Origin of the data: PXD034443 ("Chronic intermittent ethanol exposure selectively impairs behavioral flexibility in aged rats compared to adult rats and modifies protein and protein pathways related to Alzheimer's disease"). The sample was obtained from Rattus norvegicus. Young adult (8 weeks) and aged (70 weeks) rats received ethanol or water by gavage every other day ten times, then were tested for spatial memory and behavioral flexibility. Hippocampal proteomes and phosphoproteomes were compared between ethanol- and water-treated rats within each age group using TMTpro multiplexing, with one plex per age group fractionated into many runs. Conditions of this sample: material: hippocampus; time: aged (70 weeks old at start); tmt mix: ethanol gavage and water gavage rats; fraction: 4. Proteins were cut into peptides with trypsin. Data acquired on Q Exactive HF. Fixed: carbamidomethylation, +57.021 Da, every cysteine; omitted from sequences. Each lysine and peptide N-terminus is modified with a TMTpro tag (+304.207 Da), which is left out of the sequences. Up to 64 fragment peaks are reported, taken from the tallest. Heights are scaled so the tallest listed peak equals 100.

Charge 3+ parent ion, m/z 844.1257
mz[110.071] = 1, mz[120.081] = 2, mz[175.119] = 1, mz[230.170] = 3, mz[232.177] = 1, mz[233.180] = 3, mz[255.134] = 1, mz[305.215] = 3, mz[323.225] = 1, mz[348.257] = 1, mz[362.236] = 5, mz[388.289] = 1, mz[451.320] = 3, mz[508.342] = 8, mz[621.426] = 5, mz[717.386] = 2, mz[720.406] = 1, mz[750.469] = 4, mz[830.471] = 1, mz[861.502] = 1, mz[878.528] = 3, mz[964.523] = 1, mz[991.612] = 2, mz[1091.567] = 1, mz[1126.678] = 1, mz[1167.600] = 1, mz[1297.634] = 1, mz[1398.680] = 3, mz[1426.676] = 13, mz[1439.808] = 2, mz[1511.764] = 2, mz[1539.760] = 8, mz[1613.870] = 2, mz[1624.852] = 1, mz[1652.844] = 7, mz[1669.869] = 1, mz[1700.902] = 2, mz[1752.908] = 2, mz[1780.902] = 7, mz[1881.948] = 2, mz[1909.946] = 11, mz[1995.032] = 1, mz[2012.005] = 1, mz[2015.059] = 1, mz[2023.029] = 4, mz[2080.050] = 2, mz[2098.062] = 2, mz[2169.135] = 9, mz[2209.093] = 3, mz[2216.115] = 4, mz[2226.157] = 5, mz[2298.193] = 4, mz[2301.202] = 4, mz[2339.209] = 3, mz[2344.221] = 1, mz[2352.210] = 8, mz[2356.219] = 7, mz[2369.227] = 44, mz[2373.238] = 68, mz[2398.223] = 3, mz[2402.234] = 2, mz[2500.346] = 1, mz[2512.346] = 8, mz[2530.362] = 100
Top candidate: GPGSGGLSSSPSEILQELGK, carrying a sodium ion in place of a proton (+21.982 Da) at an undetermined site - 0.90
Annotated peaks: 2530.362 (precursor) | 1426.676 (b13) | 1909.946 (b17) | 2169.135 (y19) | 1539.760 (b14) | 508.342 (y2) | 1652.844 (b15) | 1780.902 (b16) | 621.426 (y3) | 362.236 (b1) | 750.469 (y4) | 2023.029 (b18) | 451.320 (y1) | 878.528 (y5) | 305.215 (tag ion) | 1398.680 (a13) | 991.612 (y6) | 1881.948 (a17) | 1700.902 (y13) | 1439.808 (y10) | 1511.764 (a14) | 717.386 (b6) | 2080.050 (b19) | 1752.908 (a16) | 1613.870 (y12) | 830.471 (b7) | 861.502 (y5-17) | 1624.852 (a15) | 720.406 (y10^2+) | 1091.567 (b10) | 964.523 (y16^2+) | 1995.032 (a18) | 2015.059 (y17)